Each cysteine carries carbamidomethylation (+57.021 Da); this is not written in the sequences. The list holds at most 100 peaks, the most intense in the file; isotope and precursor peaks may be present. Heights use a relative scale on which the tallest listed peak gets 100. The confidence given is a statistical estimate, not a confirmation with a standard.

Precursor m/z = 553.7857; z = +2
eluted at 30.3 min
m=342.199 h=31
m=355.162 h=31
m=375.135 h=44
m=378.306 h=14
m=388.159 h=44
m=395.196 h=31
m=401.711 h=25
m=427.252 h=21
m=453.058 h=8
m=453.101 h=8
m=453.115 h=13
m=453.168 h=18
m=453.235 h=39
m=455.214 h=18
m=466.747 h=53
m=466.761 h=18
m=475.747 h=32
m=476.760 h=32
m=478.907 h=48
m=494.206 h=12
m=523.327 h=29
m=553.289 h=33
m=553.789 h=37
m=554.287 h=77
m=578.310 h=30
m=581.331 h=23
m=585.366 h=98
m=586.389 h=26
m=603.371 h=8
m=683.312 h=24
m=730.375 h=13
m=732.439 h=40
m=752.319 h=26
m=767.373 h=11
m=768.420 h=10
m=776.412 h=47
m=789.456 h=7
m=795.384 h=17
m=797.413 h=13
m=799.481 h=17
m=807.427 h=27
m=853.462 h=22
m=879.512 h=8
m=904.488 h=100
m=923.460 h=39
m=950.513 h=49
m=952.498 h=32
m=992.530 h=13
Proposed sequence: AMDGFPVTIR, probability 0.90
Matched intensity: 23%
Cleavages seen: 4 of 9
Order not fixed by the main ion series: A1-M2, P6-R10
Fragment ions: 585.366 y5+ | 732.439 y6+ +F | 789.456 y7+ +G | 904.488 y8+ +D | 375.135 b4+ | 553.789 parent++

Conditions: Sample species: Nicotiana benthamiana. Sample conditions: material: leaf; treatment: TurboID-EYFP-p14 (bait); extract: streptavidin enrichment of biotinylated proteins; dose: 200 µM biotin; time: 40 h post-infiltration plus 6 h biotin; method: timsTOF Pro 2, DDA. Peptides were generated by digestion with trypsin.